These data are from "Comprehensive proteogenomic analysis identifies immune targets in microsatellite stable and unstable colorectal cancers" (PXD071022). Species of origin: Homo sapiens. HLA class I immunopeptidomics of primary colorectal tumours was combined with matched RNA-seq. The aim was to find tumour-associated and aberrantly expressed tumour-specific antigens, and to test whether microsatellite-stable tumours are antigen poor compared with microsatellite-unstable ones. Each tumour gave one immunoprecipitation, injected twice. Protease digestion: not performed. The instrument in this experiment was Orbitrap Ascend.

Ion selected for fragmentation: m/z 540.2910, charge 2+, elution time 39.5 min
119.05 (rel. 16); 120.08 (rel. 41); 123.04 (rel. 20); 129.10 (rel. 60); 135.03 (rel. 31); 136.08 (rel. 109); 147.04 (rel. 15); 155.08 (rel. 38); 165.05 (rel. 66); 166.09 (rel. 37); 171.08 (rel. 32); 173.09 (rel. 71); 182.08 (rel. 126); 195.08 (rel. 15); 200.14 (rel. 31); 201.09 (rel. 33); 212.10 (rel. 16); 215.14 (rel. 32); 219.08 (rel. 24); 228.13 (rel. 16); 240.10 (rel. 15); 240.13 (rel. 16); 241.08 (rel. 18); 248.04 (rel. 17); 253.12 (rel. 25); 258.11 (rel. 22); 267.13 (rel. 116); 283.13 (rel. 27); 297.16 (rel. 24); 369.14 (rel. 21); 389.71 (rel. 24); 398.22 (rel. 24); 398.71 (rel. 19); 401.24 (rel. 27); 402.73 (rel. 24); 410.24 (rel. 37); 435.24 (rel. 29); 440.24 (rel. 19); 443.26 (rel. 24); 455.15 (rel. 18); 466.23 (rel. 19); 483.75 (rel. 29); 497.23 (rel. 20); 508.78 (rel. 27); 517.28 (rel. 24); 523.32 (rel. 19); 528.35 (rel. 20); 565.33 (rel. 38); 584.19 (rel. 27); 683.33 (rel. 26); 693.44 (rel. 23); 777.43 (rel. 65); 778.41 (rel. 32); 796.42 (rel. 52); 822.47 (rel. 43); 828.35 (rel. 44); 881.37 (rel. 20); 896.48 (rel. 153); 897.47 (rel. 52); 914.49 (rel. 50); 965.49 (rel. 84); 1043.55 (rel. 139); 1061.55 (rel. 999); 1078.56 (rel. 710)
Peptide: QEEKGKITF
Reliability: very high, 99%
Precursor mass error: +1.5 ppm
Explained intensity: 19%
Bonds covered: 5 of 8
Protein's organism: Homo sapiens
Precursor neutral mass: 1078.567 Da
Assignments: imm. F = 120.08, y1 = 166.09, b2-H2O = 240.10, b2-NH3 = 241.08, b2 = 258.11, y2 = 267.13, b3-H2O = 369.14, b7-H2O++ = 398.22, b7-NH3++ = 398.71, y7-H2O++ = 402.73, b4-H2O = 497.23, y5 = 565.33, b6-NH3 = 683.33, y6 = 693.44, b7-NH3 = 796.42, y7 = 822.47, b8-H2O = 896.48, b8-NH3 = 897.47, b8 = 914.49